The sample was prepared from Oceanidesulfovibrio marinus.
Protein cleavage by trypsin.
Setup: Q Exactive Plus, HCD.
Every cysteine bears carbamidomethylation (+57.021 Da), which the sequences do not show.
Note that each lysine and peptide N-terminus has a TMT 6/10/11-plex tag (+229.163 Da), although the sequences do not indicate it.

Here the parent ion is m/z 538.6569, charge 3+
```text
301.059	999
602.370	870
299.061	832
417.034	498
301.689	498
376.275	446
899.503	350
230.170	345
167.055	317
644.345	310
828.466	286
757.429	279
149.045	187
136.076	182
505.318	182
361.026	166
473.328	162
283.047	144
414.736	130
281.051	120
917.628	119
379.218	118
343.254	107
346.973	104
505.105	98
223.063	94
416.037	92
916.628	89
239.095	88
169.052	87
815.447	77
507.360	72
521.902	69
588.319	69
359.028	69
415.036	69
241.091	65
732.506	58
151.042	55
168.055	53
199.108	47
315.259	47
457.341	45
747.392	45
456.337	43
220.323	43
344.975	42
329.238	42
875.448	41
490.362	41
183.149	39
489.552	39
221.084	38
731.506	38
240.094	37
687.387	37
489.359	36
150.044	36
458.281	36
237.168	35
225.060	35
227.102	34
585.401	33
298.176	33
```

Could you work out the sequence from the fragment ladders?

Precursor m/z 538.6569, charge 3+, neutral mass 1612.949 Da.

Reading the y ions from the C-terminus, with water plus a proton (19.018) as the start:
y1 376.275: +357.257 = K(+229.16)
y2 505.318: +129.043 = E
y3 602.370: +97.052 = P
End of the y ladder to MH+: 1011.59 = an unread stretch

b ladder as read from the N-terminus, with a proton (1.007) as the base:
b1 329.238: +328.231 = V with the terminal +229.16
b2 458.281: +129.043 = E
b(n) 644.345: +186.064 = possibly W, or A + D, or E + G
b(n) 757.429: +113.084 = L/I
b(n) 828.466: +71.037 = A
b(n) 899.503: +71.037 = A

Between the cleavages of b 899.503 and y 602.370, by the precursor mass: 113.09 = L/I

These steps get as far as VE[gap 186.064]LAALPEK, leaving the gaps open. Any L could be I.

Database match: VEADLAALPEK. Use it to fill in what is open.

186.064 = AD (calculated 186.064)
The peptide's calculated mass is 1612.944 Da.

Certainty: very high
Annotated peaks: 376.275 (y(1)), 505.318 (y(2)), 602.370 (y(3)), 301.689 (y(3)^2), 329.238 (b(1)), 458.281 (b(2)), 644.345 (b(4)), 757.429 (b(5)), 828.466 (b(6)), 899.503 (b(7)), 230.170 (cleaved tag)